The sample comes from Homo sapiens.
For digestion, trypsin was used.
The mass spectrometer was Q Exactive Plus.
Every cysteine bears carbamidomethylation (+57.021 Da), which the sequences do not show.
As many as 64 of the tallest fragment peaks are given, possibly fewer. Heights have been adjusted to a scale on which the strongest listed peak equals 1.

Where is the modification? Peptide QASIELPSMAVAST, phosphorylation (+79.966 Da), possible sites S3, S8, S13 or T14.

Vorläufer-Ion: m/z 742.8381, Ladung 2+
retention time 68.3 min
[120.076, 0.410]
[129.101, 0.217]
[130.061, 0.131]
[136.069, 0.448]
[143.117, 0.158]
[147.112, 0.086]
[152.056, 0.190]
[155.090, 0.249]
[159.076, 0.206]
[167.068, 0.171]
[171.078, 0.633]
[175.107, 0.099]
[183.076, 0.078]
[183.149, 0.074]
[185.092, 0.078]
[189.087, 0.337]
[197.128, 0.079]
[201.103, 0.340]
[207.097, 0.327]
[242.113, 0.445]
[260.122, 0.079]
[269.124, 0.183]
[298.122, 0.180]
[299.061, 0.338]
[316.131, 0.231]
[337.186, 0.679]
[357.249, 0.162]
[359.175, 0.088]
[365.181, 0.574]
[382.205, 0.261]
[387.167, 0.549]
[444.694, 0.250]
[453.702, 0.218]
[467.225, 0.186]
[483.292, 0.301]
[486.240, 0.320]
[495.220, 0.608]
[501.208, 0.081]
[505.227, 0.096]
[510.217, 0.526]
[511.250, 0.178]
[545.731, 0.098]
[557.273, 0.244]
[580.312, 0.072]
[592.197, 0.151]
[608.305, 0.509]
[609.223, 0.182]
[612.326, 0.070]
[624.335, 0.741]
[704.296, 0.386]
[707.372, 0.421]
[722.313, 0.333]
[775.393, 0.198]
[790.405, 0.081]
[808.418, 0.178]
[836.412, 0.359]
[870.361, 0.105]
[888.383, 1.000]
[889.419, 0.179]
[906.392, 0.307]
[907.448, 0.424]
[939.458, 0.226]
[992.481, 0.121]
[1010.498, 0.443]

It is S3, and not S8, that fits b5 at 609.223 and b6 at 722.313. The ion evidence from y2 at 207.097, b6 at 722.313 and b8 at 906.392 matches a modified S3 and not a modification on S13. On the basis of y2 at 207.097, b6 at 722.313 and b8 at 906.392, the site that fits is S3, not T14. It sits on S3: QAS(ph)IELPSMAVAST.

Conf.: 0.99
Interpreted peaks:
b8-H2O: 888.383
b6-H3PO4: 624.335
internal PSMA: 387.167
b10-H3PO4: 1010.498
b6-H2O: 704.296
y2-H2O: 189.087
b6: 722.313
y2: 207.097
internal PSMAV: 486.240
b8: 906.392
b4-H3PO4: 382.205
internal PSMAVA: 557.273
internal PSM: 316.131
b9-H3PO4: 939.458
b3-H3PO4: 269.124
b5: 609.223
internal PSM-H2O: 298.122
b5-H3PO4: 511.250
b8-H3PO4: 808.418
b5-NH3: 592.197
y3-H2O: 260.122
b2-NH3: 183.076